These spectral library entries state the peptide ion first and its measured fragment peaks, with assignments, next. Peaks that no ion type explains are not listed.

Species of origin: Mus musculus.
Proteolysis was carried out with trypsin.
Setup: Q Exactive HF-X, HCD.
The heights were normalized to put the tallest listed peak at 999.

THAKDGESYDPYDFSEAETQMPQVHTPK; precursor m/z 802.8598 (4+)
230.113 98 TQ internal
233.129 177 y4-NH3^2
239.114 479 b2
244.166 239 y2
261.123 87 PY internal
310.151 121 b3
345.215 154 y3
376.150 312 YDP internal
403.729 180 y7^2
482.276 134 y4
495.221 94 b9^2
552.733 553 b10^2
563.293 121 PQVHT internal
601.256 75 b11^2
683.843 68 y12^2
702.322 151 y18^3
739.332 178 b7
740.296 240 b13^2
791.883 143 y14^2
806.453 999 y7
922.924 273 y16^2
923.428 341 y16^2 iso1
937.493 345 y8
989.432 175 b9
1004.461 214 y17^2
1052.985 432 y18^2
1104.460 644 b10
1166.597 243 y10
1295.646 140 y11
1366.669 110 y12
1479.595 32 b13
1582.760 60 y14
Match probability: 0.99

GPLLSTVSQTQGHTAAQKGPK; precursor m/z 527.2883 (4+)
147.113 243 y1
155.082 754 b2
268.166 411 b3
301.186 278 y3
497.776 119 y10^2
612.329 673 y12^2
711.366 338 y14-NH3^2
719.873 999 y14^2
800.464 241 y8
863.445 167 y17^2
994.548 172 y10
1122.599 65 y11
1223.633 44 y12
Match probability: 0.99

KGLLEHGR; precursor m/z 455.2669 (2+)
84.045 28 immonium E-H2O
84.081 999 immonium K-NH3
86.097 124 immonium L/I
101.108 81 a1
110.072 95 immonium H
169.098 76 b2-NH3
175.119 121 y1
232.140 61 y2
282.181 52 b3-NH3
299.208 50 b3
306.165 32 y5^2
362.709 44 y6^2
369.200 191 y3
391.219 57 y7^2
446.756 175 precursor-NH3^2
498.241 185 y4
611.326 196 y5
724.410 90 y6
781.432 364 y7
Match probability: 0.99